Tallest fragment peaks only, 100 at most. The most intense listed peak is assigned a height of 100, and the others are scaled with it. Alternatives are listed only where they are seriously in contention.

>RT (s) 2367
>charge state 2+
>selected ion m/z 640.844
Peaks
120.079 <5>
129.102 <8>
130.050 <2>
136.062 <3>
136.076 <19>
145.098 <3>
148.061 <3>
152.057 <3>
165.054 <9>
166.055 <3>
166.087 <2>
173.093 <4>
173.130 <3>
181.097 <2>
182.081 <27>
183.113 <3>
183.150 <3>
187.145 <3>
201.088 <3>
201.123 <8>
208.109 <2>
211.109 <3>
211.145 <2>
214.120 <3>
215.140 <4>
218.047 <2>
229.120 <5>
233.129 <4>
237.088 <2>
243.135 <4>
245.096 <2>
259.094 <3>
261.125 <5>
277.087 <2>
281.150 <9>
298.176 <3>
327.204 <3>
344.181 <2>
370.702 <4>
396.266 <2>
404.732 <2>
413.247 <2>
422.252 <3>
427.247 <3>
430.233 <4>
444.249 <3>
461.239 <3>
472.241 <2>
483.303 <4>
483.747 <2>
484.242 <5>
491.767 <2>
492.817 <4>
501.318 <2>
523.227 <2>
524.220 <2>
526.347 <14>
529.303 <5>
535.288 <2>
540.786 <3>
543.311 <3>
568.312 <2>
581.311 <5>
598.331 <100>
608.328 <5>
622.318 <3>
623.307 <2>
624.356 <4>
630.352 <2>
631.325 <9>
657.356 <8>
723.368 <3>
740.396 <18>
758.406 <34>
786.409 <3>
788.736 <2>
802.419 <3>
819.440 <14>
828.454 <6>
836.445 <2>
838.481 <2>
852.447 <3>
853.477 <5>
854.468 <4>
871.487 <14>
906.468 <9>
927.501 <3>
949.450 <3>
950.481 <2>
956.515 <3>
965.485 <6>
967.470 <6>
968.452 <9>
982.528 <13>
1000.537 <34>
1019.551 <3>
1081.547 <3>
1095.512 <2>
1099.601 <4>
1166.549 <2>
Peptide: TAKEVQTIEVY - 0.99
Elemental formula: C57H93N13O20; Intensity explained: 37%; Bonds covered: 8 of 10; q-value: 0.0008; Source protein: THO complex subunit 6 (THOC6, Q86W42); Residues: 199-209; Protein's organism: Homo sapiens; Measured neutral mass: 1279.673 Da; Stretches of unproven order: T1-A2, K3-E4
Matched peaks:
- imm. Y, 136.076
- a2, 145.098
- b2, 173.093
- y1, 182.081
- y2, 281.150
- int TIE, 344.181
- b7-18^2, 370.702
- b8-18^2, 427.247
- b4, 430.233
- int QTIE, 472.241
- b9-18^2, 491.767
- b5, 529.303
- y10-18^2, 581.311
- b6, 657.356
- b7-18, 740.396
- b7, 758.406
- b8-18, 853.477
- b8-17, 854.468
- b8, 871.487
- b9-18, 982.528
- b9, 1000.537
- b10, 1099.601

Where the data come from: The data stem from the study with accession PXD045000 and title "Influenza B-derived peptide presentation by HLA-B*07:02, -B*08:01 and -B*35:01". The specimen is from Homo sapiens. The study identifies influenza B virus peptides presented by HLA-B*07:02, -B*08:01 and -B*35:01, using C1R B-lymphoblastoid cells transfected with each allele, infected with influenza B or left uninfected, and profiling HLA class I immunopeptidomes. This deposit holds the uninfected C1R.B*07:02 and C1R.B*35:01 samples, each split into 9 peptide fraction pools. Recorded for this sample: strain: C1R.B*35:01; material: B-lymphoblastoid cells; genotype: transfected with HLA-B*35:01; treatment: uninfected; extract: HLA class I peptides immunopurified with W6/32 antibody; fraction: pool 5. These peptides were analyzed without prior protease digestion. Which instrument? Q Exactive.